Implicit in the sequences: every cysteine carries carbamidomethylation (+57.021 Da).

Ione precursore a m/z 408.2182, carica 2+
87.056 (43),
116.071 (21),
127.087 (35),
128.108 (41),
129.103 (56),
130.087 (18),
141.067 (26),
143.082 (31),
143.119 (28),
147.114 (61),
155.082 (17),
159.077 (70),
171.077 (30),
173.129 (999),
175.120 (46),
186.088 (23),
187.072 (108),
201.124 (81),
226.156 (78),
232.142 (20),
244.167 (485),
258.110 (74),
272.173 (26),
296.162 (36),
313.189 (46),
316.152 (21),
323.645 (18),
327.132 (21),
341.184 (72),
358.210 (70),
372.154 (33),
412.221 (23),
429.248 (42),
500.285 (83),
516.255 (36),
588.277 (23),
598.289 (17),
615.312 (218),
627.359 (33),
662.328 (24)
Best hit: SLDAANPK (99%)
Elemental formula: C34H58N10O13
Share of listed intensity explained: 84%
Cleavages seen: 6 of 7
From protein: Laminin subunit alpha-5 (LAMA5, O15230)
Measured neutral mass: 814.422 Da
Specificity: one end was not made by the enzyme
Order taken from the database: S1-L2
Peak labels: 87.056 -> Imm-N, 129.103 -> y1-H2O, 130.087 -> y1-NH3, 143.082 -> internal-AA, 147.114 -> y1, 159.077 -> internal-DA-CO, 173.129 -> a2, 186.088 -> internal-AN, 187.072 -> internal-DA, 201.124 -> b2, 226.156 -> y2-H2O, 244.167 -> y2, 258.110 -> internal-DAA, 316.152 -> b3, 341.184 -> y3-NH3, 358.210 -> y3, 372.154 -> internal-DAAN, 412.221 -> y4-NH3, 429.248 -> y4, 500.285 -> y5, 598.289 -> y6-NH3, 615.312 -> y6

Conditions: The sample was sourced from Homo sapiens. Conditions of this sample: material: decellularized lung tissue. The peptides come from proteins digested with trypsin. Fragmentation by HCD; spectra measured on Orbitrap Fusion Lumos.